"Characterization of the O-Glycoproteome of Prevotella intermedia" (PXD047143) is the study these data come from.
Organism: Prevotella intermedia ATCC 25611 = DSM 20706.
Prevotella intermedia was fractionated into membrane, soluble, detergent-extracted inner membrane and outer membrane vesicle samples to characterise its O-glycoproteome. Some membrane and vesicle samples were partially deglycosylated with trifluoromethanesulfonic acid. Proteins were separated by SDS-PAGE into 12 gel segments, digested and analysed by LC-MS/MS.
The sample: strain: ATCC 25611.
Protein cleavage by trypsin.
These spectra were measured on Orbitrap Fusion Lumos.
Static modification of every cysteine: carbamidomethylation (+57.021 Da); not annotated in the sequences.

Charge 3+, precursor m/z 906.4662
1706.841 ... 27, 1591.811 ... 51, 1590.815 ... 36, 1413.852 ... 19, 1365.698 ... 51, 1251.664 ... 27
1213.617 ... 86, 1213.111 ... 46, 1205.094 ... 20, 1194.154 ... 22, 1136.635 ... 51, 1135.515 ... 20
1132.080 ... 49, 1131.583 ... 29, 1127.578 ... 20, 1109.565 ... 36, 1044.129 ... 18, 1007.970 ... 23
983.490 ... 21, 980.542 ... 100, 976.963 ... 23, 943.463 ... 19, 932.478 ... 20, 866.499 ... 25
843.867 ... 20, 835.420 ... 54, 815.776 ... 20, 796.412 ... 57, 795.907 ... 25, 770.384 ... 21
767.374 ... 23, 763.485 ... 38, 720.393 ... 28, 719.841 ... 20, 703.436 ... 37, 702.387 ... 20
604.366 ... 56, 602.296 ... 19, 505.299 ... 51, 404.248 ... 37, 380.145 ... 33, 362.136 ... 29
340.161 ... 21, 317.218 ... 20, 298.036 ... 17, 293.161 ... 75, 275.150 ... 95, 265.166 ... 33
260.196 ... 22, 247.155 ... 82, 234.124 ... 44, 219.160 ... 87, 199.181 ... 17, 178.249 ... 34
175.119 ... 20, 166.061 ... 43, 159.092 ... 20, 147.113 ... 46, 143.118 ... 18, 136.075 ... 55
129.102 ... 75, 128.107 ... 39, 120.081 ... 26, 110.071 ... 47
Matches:
1. [Acetyl]-IHYSEIKVDPQNDGVNYVVTSGLK	possible, 60%
2. none of these	possible, 40%
Observed mass: 2716.377 Da
Ions assigned:
1706.841 ... 27 "unassigned", 1591.811 ... 51 "y15 isotope", 1590.815 ... 36 "y15", 1413.852 ... 19 "unassigned", 1365.698 ... 51 "y13", 1251.664 ... 27 "y12"
1213.617 ... 86 "y22++ isotope", 1213.111 ... 46 "y22++", 1205.094 ... 20 "unassigned", 1194.154 ... 22 "unassigned", 1136.635 ... 51 "y11", 1135.515 ... 20 "unassigned"
1132.080 ... 49 "y21++ isotope", 1131.583 ... 29 "y21++", 1127.578 ... 20 "b9", 1109.565 ... 36 "b9-H2O", 1044.129 ... 18 "unassigned", 1007.970 ... 23 "b17++"
983.490 ... 21 "unassigned", 980.542 ... 100 "y9", 976.963 ... 23 "unassigned", 943.463 ... 19 "unassigned", 932.478 ... 20 "unassigned", 866.499 ... 25 "y8"
843.867 ... 20 "unassigned", 835.420 ... 54 "unassigned", 815.776 ... 20 "unassigned", 796.412 ... 57 "unassigned", 795.907 ... 25 "y15++", 770.384 ... 21 "unassigned"
767.374 ... 23 "b6-H2O", 763.485 ... 38 "unassigned", 720.393 ... 28 "unassigned", 719.841 ... 20 "unassigned", 703.436 ... 37 "y7", 702.387 ... 20 "unassigned"
604.366 ... 56 "y6", 602.296 ... 19 "unassigned", 505.299 ... 51 "y5", 404.248 ... 37 "y4", 380.145 ... 33 "YSE internal", 362.136 ... 29 "YSE-H2O internal"
340.161 ... 21 "PQN internal", 317.218 ... 20 "y3", 298.036 ... 17 "unassigned", 293.161 ... 75 "b2", 275.150 ... 95 "b2-H2O", 265.166 ... 33 "a2"
260.196 ... 22 "y2", 247.155 ... 82 "unassigned", 234.124 ... 44 "unassigned", 219.160 ... 87 "unassigned", 199.181 ... 17 "unassigned", 178.249 ... 34 "unassigned"
175.119 ... 20 "unassigned", 166.061 ... 43 "unassigned", 159.092 ... 20 "unassigned", 147.113 ... 46 "y1", 143.118 ... 18 "unassigned", 136.075 ... 55 "Y immonium"
129.102 ... 75 "y1-H2O", 128.107 ... 39 "a1", 120.081 ... 26 "unassigned", 110.071 ... 47 "H immonium"